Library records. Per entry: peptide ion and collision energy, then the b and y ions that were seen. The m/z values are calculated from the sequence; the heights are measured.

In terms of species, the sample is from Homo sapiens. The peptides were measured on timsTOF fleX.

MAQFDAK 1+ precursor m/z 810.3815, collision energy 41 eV
[
218.150;100% = y2
331.143;63% = b3
333.177;64% = y3
478.212;57% = b4
480.245;85% = y4
593.239;9% = b5
608.304;42% = y5
664.276;33% = b6
679.341;9% = y6
]

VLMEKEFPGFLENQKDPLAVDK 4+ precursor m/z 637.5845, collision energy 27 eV
[
213.160;54% = b2
361.208;41% = y3
432.245;100% = y4
564.306;85% = y10²⁺
642.382;63% = y6
685.370;89% = y12²⁺
730.380;33% = b6
757.409;57% = y7
758.904;57% = y13²⁺
787.415;77% = y14²⁺
835.941;73% = y15²⁺
877.449;62% = b7
885.504;42% = y8
909.475;67% = y16²⁺
953.474;50% = b16²⁺
973.997;76% = y17²⁺
974.502;64% = b8
1031.523;77% = b9
1038.044;86% = y18²⁺
]

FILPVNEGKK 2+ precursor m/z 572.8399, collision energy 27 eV
[
261.160;45% = b2
374.244;48% = b3
461.272;27% = y4
575.315;49% = y5
674.383;21% = y6
771.436;100% = y7
884.520;37% = y8
]

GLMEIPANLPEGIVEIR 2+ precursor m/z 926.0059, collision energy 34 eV
[
417.246;38% = y3
431.196;52% = b4
516.314;39% = y4
544.280;100% = b5
641.333;6% = b6
686.420;42% = y6
712.370;34% = b7
826.413;40% = b8
912.515;28% = y8
939.497;35% = b9
1025.599;48% = y9
1139.642;24% = y10
1307.732;46% = y12
]

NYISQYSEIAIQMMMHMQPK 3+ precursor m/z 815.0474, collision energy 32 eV
[
278.114;40% = b2
386.186;47% = y6²⁺
391.198;46% = b3
478.230;36% = b4
503.265;10% = y4
606.288;11% = b5
637.797;25% = y10²⁺
729.858;25% = y12²⁺
769.352;23% = b6
771.364;24% = y6
794.379;29% = y13²⁺
837.895;25% = y14²⁺
902.405;18% = y7
919.427;22% = y15²⁺
983.456;32% = y16²⁺
985.426;11% = b8
1026.972;67% = y17²⁺
1083.514;100% = y18²⁺
1098.510;20% = b9
1161.504;32% = y9
1274.588;27% = y10
]

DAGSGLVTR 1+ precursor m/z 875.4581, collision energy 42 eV
[
388.146;100% = b5
501.230;70% = b6
600.299;65% = b7
689.394;46% = y7
760.431;42% = y8
]

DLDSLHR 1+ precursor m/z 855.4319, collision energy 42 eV
[
229.118;46% = b2
344.145;36% = b3
512.294;41% = y4
627.321;100% = y5
681.320;36% = b6
740.405;40% = y6
]

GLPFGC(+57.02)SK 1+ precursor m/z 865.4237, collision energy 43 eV
[
394.175;5% = y3
451.197;20% = y4
598.265;31% = y5
632.286;35% = b6
695.318;100% = y6
719.318;21% = b7
808.402;9% = y7
]

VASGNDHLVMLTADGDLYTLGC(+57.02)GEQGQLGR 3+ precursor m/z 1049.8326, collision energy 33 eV
[
587.785;100% = y11²⁺
658.363;74% = y6
1004.458;21% = y9
1005.963;82% = y19²⁺
1061.479;33% = y10
1062.505;17% = y20²⁺
1152.535;85% = b22²⁺
1174.563;36% = y11
1238.620;33% = b12
1402.137;23% = b27²⁺
1458.679;65% = b28²⁺
1487.189;47% = b29²⁺
]

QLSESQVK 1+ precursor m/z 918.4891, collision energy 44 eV
[
458.225;55% = b4
461.272;83% = y4
673.315;71% = b6
677.346;29% = y6
772.384;100% = b7
]

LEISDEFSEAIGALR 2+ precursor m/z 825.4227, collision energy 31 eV
[
243.134;87% = b2
356.218;43% = b3
416.262;100% = y4
443.250;56% = b4
558.277;57% = b5
600.383;53% = y6
687.320;80% = b6
729.425;30% = y7
816.457;70% = y8
834.388;64% = b7
963.526;75% = y9
1092.568;53% = y10
1121.500;63% = b10
1207.595;65% = y11
1294.627;40% = y12
1407.711;10% = y13
]

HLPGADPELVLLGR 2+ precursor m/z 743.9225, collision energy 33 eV
[
251.150;90% = b2
591.289;66% = b6
799.504;42% = y7
896.556;100% = y8
1011.583;60% = y9
1236.695;49% = y12
]

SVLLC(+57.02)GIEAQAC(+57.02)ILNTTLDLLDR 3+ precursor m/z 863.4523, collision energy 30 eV
[
413.276;24% = b4
516.314;47% = y4
573.307;20% = b5
587.327;94% = y10²⁺
631.341;95% = y5
723.885;79% = y12²⁺
743.412;42% = b7
744.425;26% = y6
845.473;38% = y7
858.951;88% = y15²⁺
872.455;75% = b8
923.472;86% = y16²⁺
946.520;67% = y8
1060.563;61% = y9
1071.550;81% = b10
1145.083;100% = y20²⁺
1173.647;66% = y10
1415.702;35% = b13
1446.762;73% = y12
]

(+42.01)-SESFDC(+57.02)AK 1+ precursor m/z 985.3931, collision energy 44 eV
[
378.181;53% = y3
493.193;100% = b4
493.208;64% = y4
608.220;69% = b5
640.276;58% = y5
727.308;91% = y6
856.351;29% = y7
]